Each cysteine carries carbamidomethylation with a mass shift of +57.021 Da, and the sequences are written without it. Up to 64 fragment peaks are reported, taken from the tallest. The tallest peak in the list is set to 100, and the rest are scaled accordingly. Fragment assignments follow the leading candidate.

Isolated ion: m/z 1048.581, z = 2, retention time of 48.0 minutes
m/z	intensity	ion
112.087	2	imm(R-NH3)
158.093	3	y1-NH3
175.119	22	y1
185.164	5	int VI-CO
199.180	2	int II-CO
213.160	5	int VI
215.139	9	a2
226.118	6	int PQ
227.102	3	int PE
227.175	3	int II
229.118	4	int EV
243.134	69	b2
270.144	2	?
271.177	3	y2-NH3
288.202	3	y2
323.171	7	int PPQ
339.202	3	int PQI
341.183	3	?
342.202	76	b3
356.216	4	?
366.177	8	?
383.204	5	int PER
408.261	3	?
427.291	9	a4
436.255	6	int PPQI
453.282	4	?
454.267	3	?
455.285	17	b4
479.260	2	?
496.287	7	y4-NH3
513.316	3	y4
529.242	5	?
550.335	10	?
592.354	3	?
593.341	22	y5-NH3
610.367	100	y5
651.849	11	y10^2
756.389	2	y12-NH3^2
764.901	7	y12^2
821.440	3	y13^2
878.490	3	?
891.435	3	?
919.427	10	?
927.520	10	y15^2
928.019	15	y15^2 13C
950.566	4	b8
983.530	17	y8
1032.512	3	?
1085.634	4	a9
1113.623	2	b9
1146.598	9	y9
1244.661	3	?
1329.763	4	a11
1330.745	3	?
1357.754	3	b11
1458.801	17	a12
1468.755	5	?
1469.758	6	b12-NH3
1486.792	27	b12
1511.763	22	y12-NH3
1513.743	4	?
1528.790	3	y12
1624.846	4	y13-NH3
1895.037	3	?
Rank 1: LEVIIPERYPFEPPQIR, very strong
Modified residues: none | Formula: C99H154N24O26 | Theoretical neutral mass: 2095.1466 Da | Explained intensity: 87% | Backbone bonds with an ion: 12 of 16 | Neutral mass: 2095.147 Da

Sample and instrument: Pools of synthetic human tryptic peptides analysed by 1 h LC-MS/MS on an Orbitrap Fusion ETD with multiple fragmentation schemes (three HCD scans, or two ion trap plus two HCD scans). Conditions of this sample: run type: standard. Acquired with HCD fragmentation. The sample consists of synthetic peptides.